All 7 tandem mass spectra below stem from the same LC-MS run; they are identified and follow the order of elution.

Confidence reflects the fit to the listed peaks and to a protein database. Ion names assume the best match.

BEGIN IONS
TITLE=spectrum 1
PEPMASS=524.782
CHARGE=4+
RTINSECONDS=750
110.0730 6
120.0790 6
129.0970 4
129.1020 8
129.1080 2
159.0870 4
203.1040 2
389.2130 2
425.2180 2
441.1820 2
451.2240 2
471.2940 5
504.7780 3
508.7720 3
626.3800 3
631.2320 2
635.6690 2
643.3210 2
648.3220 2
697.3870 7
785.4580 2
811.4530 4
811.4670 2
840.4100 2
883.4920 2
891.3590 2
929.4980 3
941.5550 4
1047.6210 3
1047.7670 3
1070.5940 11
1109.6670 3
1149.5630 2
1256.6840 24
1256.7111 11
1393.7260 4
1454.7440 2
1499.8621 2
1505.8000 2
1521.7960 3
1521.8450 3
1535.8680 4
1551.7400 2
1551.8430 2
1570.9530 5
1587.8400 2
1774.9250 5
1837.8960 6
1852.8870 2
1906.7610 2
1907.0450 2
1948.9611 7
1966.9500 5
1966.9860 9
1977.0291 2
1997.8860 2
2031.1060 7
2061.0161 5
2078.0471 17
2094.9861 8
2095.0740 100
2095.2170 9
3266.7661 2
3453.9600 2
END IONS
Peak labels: y8 941.56, y8^2 471.29, y9 +E 1070.59, y10 +W 1256.68, y11 +H 1393.73, y11^2 697.39, y12 +Q 1521.80, b7 840.41, y5-NH3 626.38, y7-NH3 811.45, y15-CH4SO 1774.93, p-CH4SO^4 508.77, imm H 110.07
Interpretation: KEGM[Oxidation]LQHWELGQALRQR, fairly high

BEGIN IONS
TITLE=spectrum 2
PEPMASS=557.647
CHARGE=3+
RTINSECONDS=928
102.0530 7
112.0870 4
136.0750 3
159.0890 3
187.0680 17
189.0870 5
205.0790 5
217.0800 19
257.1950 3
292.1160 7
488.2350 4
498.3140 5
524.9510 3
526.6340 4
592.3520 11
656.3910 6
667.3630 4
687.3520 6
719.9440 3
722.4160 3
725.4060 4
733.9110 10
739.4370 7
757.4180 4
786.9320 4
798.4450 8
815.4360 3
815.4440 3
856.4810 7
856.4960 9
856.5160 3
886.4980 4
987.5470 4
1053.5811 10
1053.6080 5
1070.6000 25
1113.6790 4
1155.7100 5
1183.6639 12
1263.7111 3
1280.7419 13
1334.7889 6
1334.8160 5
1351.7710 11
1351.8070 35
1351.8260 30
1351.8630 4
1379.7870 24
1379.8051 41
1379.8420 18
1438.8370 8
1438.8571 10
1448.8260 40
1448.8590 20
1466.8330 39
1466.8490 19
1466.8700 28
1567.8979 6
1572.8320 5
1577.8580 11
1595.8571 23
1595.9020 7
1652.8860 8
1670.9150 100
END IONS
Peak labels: y2 +EG 205.08, y3 +S 292.12, y5 +PV 488.24, y7 +RL 757.42, y8 +V 856.50, y9 +M 987.55, b4 498.31, b6 +WM 815.44, b8 +VR 1070.60, b9 +L 1183.66, b9^2 592.35, b10 +P 1280.74, b11 +V 1379.81, b12 +S 1466.85, b12^2 733.91, b13 +E 1595.90, b13^2 798.45, y2-H2O 187.07, b5-NH3 667.36, b8-NH3 1053.58, b10-NH3 1263.71, b12-H2O 1448.83, b12-NH3^2 725.41, b13-H2O 1577.86, a11 1351.81, a12 1438.84, a13 1567.90, p 1670.92, imm E 102.05, imm R-NH3 112.09, imm W 159.09
Interpretation: RKVNWMVRLPVSEG, high

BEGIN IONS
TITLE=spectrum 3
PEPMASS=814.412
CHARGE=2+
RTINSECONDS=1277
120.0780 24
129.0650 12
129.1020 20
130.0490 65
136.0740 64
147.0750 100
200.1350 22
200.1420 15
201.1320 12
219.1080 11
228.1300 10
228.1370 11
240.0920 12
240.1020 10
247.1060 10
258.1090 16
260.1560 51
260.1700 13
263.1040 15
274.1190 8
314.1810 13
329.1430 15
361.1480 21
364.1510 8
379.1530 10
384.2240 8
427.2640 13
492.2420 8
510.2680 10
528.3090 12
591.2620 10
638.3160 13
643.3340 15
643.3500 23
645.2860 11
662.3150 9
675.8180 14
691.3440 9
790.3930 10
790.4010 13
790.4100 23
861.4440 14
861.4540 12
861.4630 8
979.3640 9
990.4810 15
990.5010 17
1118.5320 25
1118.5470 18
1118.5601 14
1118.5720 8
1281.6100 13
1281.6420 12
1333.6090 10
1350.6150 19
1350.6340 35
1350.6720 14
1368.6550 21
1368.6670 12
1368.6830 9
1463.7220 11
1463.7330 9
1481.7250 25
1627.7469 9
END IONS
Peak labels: y1 +Q 147.08, y2 +I 260.16, y4 +YS 510.27, y5 +Q 638.32, b2 +AK 200.14, b3 +N 314.18, b4 +L 427.26, b5 +T 528.31, b6 +D 643.33, b7 +F 790.41, b8 +A 861.44, b9 +E 990.48, b10 +Q 1118.55, b11 +Y 1281.61, b12 +S 1368.66, b13 +I 1481.73, y1-H2O 129.07, y1-NH3 130.05, y4-H2O 492.24, b12-H2O 1350.63, b12-H2O^2 675.82, b13-H2O 1463.72, FA internal 219.11, NL internal 228.14, EQ-H2O internal 240.10, EQ internal 258.11, DF internal 263.10, AEQ internal 329.14, TDF internal 364.15, imm F 120.08, imm Y 136.07
Interpretation: AKNLTDFAEQYSIQ, high

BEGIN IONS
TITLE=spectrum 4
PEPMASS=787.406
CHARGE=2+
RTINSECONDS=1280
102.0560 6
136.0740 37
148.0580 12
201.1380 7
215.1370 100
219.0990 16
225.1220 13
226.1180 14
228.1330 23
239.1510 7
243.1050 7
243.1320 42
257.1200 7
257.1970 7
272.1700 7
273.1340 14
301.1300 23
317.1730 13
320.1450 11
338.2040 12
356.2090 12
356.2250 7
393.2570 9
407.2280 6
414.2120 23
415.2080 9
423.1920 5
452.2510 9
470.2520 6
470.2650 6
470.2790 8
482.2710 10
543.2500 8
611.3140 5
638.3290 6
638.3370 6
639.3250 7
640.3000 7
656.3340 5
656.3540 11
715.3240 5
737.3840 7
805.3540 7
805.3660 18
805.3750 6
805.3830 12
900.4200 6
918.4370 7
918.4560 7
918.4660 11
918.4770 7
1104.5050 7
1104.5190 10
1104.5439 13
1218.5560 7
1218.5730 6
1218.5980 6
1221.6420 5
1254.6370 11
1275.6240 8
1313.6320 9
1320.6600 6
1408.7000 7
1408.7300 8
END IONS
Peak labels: y1 +E 148.06, y2 +A 219.10, y3 +T 320.15, y7 805.37, y8 +L 918.46, y9 +W 1104.54, y10 +N 1218.57, b2 +EI 243.13, b3 +I 356.23, b4 +N 470.27, b5 +W 656.33, b10 1254.64, y8-H2O 900.42, y11-H2O 1313.63, b2-H2O 225.12, b3-H2O 338.20, b4-H2O 452.25, b5-H2O 638.33, b5-NH3 639.33, b12-H2O 1408.73, a1 102.06, a2 215.14, IN internal 228.13, NQ internal 243.11, NW-CO internal 273.13, NW internal 301.13, INW internal 414.21, INW internal iso1 415.21
Interpretation: EIINWLDKNQTAE, high

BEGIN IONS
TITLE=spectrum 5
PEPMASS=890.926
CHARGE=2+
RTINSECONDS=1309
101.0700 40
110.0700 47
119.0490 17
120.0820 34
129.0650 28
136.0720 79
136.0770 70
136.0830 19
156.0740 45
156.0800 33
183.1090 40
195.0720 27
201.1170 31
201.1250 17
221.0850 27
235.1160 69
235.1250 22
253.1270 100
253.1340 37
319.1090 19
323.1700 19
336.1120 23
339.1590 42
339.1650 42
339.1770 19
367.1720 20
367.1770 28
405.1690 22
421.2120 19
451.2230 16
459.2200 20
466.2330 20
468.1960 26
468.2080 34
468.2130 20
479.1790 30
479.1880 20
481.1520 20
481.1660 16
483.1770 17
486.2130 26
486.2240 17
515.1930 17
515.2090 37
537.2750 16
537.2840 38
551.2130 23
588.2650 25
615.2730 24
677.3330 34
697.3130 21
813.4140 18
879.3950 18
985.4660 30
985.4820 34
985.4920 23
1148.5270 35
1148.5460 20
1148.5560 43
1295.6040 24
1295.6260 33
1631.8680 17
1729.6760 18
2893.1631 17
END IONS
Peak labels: y1 +H 156.07, y2 +P 253.13, y3 +N 367.17, y4 +V 466.23, y5 +A 537.28, y7 +YI 813.41, y9 +GD 985.47, y10 +Y 1148.55, y11 +F 1295.60, b4 486.22, y2-H2O 235.12, b3-H2O 339.17, b4-H2O 468.21, b5-H2O 615.27, a2 201.13, YGD internal 336.11, QEF internal 405.17, FYGD internal 483.18, imm Q 101.07, imm H 110.07, imm F 120.08, imm Y 136.08
Interpretation: EVQEFYGDYIAVNPH, high

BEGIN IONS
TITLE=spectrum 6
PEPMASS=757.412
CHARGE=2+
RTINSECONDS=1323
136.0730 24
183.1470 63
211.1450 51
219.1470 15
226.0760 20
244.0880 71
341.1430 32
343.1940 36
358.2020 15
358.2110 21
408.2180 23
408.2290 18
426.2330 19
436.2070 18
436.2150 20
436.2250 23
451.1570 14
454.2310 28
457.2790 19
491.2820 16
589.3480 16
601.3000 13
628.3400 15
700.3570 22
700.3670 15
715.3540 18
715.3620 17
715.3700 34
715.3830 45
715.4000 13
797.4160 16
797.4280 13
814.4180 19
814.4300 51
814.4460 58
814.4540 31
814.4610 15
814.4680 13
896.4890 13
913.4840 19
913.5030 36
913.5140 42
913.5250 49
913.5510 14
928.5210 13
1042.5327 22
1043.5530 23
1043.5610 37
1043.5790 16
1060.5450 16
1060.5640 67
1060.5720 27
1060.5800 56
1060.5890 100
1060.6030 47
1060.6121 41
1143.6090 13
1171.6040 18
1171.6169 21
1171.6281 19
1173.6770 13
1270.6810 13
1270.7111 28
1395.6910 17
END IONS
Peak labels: y3 +PLN 343.19, y5 +RE 628.34, y6 +S 715.37, y7 +V 814.45, y8 +V 913.51, y9 +F 1060.58, y10 +I 1173.68, y11 +P 1270.71, b2 +EN 244.09, b3 +P 341.14, b4 +I 454.23, b5 +F 601.30, b6 +V 700.37, b10 1171.62, y7-NH3 797.42, y8-NH3 896.49, y9-NH3 1043.55, b2-H2O 226.08, b4-H2O 436.22, a4 426.23, a10 1143.61, PIF internal 358.21, PIFV internal 457.28
Interpretation: ENPIFVVSREPLN, high

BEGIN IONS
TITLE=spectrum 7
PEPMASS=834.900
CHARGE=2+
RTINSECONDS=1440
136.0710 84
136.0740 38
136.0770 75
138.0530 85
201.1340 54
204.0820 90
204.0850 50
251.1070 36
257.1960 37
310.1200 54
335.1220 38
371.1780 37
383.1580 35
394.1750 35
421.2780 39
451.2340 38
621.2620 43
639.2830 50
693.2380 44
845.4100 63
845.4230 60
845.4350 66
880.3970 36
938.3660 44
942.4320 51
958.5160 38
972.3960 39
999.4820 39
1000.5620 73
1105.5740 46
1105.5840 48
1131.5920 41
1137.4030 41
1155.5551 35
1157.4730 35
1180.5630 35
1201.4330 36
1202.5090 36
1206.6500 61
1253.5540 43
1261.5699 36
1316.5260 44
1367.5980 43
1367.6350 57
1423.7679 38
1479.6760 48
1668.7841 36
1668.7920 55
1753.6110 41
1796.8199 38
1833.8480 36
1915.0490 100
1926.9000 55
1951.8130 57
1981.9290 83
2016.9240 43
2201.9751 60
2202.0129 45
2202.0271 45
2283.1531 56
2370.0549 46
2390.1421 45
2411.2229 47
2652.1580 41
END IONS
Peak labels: y8 845.44, y9 +I 958.52, y10 +F 1105.58, y11 +T 1206.65, b11 1253.55, b12 +N 1367.60, b6-H2O 693.24, p 1668.78
Interpretation: ESDMTFICVARNPVS, fairly high

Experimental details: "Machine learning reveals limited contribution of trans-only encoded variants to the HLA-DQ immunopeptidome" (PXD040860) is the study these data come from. Sampled organism(s): Homo sapiens. The sample: run type: fraction series; strain: IHW09061; material: HLA-homozygous B lymphoblastoid cells; medium: RPMI with 15% fetal bovine serum and sodium pyruvate; extract: HLA-DQ-bound peptides (SPVL3 antibody affinity eluate); fraction: RP-HPLC fraction 22. Peptides analyzed as is, no protease digest. The spectra were recorded on TripleTOF 5600.